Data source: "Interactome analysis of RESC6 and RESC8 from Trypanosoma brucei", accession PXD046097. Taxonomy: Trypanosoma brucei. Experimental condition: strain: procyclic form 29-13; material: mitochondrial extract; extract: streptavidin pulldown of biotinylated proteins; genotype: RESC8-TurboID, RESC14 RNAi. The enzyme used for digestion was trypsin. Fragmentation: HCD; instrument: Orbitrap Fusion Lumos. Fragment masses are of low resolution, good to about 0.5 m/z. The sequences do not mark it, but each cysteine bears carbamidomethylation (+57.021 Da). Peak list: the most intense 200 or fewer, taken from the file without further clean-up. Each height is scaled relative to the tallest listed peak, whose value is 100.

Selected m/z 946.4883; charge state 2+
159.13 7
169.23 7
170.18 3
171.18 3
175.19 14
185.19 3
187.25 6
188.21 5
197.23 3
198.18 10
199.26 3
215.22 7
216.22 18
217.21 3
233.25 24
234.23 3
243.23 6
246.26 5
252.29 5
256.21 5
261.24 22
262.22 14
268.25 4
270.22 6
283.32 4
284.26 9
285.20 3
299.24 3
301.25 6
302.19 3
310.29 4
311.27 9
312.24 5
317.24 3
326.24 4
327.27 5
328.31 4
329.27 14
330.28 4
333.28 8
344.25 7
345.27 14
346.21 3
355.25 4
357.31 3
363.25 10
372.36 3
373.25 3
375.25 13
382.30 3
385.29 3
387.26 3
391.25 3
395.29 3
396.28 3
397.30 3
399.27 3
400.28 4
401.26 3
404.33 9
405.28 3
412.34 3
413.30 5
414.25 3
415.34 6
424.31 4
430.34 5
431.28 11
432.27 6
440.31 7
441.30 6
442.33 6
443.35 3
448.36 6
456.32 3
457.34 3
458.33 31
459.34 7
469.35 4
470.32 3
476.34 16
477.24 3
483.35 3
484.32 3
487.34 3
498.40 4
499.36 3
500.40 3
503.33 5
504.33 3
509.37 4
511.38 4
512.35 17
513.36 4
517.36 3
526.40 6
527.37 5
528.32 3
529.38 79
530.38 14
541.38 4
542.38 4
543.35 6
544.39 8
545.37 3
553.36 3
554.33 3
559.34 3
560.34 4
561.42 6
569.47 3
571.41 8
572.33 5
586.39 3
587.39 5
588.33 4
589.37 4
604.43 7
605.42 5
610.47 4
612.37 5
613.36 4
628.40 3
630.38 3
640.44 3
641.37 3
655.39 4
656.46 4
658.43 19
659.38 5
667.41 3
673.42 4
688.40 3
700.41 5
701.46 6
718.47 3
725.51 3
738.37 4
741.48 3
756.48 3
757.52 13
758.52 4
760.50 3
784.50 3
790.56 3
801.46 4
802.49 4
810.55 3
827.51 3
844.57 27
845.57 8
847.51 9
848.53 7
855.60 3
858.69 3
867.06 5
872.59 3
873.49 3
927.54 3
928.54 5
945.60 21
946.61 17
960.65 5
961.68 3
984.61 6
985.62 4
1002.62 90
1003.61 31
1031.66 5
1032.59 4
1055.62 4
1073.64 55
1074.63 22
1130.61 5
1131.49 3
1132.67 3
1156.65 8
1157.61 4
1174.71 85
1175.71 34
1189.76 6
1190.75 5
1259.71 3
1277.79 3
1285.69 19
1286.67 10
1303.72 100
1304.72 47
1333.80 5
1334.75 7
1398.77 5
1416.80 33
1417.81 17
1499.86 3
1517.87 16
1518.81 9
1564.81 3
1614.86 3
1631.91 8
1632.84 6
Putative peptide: LFNTLETAGTSVEPWAR
Match probability: 99%
PTMs: none
Calculated mass: 1890.9476 Da
Share of listed intensity explained: 59%
Backbone bonds with an ion: 13 of 16
Measured neutral mass: 1890.962 Da
Order not fixed by the main ion series: L1-F2, G9-T10, P14-W15
Identified fragments:
- W immonium, 159.13
- y1, 175.19
- a2, 233.25
- b2-H2O, 243.23
- y2, 246.26
- b2, 261.24
- b3-H2O, 357.31
- b3, 375.25
- y3-NH3, 415.34
- a4, 448.36
- b4-H2O, 458.33
- b4, 476.34
- b4 M+1, 477.24
- y4-H2O, 511.38
- y4-NH3, 512.35
- y4-NH3 M+1, 513.36
- y4, 529.38
- y4 M+1, 530.38
- a5, 561.42
- b5-H2O, 571.41
- b5, 589.37
- y5-H2O, 640.44
- y5, 658.43
- y5 M+1, 659.38
- b6-H2O, 700.41
- b6-NH3, 701.46
- b6, 718.47
- y6, 757.52
- y6 M+1, 758.52
- b7-H2O, 801.46
- y7-NH3, 827.51
- y7, 844.57
- y7 M+1, 845.57
- b8-H2O, 872.59
- y8-H2O, 927.54
- y8-NH3, 928.54
- y9-H2O, 984.61
- y9, 1002.62
- y9 M+1, 1003.61
- y10-H2O, 1055.62
- y10, 1073.64
- y10 M+1, 1074.63
- y11-H2O, 1156.65
- y11, 1174.71
- y11 M+1, 1175.71
- y12-H2O, 1285.69
- y12, 1303.72
- y12 M+1, 1304.72
- y13-H2O, 1398.77
- y13, 1416.80
- y13 M+1, 1417.81
- y14-H2O, 1499.86
- y14, 1517.87
- y14 M+1, 1518.81
- y15-NH3, 1614.86
- y15, 1631.91
- y15 M+1, 1632.84